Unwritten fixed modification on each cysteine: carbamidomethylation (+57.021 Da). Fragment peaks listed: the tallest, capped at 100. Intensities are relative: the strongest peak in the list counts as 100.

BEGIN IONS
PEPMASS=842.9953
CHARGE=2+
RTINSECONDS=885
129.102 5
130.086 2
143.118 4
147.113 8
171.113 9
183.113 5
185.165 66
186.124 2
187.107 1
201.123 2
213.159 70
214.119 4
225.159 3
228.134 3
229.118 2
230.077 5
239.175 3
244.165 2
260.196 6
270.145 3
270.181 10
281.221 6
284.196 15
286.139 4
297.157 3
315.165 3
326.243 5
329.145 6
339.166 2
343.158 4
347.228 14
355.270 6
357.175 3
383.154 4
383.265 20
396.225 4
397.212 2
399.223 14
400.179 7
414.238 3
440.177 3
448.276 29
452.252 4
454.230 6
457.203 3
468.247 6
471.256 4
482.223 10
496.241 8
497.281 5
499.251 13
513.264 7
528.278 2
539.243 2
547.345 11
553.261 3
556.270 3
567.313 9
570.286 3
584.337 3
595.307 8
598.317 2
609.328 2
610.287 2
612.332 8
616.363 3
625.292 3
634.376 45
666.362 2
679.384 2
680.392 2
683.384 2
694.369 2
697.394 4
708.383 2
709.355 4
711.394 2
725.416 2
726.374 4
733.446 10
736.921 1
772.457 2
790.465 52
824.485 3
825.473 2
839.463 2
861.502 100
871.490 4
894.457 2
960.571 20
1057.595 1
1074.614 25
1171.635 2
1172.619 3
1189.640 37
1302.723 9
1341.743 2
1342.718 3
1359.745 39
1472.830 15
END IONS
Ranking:
- IVIGLDNVAGVSVTSLK: 99%
Modified residues: none
Error: -0.6 ppm
Share of listed intensity explained: 79%
Cleavages seen: 15 of 16
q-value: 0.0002
Precursor neutral mass: 1683.976 Da
Residues the ladder does not order: I1-V2
What each peak is:
147.113 → y1
260.196 → y2
347.228 → y3
448.276 → y4
547.345 → y5
634.376 → y6
733.446 → y7
790.465 → y8
861.502 → y9
960.571 → y10
1074.614 → y11
1189.640 → y12
1302.723 → y13
1359.745 → y14
1472.830 → y15
736.921 → y15²⁺
213.159 → b2
326.243 → b3
383.265 → b4
725.416 → b7
824.485 → b8
129.102 → y1-H2O
130.086 → y1-NH3
616.363 → y6-H2O
772.457 → y8-H2O
1057.595 → y11-NH3
1171.635 → y12-H2O
1172.619 → y12-NH3
1341.743 → y14-H2O
1342.718 → y14-NH3
185.165 → a2
355.270 → a4
143.118 → int. IG-CO
171.113 → int. IG
183.113 → int. VT-H2O
186.124 → int. NV-CO
187.107 → int. VS
201.123 → int. VT
214.119 → int. NV
228.134 → int. VAG
229.118 → int. LD
230.077 → int. DN
270.181 → int. VIG
284.196 → int. IGL
286.139 → int. GLD
315.165 → int. AGVS
329.145 → int. DNV
343.158 → int. LDN
399.223 → int. IGLD
400.179 → int. GLDN

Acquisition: Cleaved with trypsin. Acquisition instrument: Orbitrap Fusion Lumos.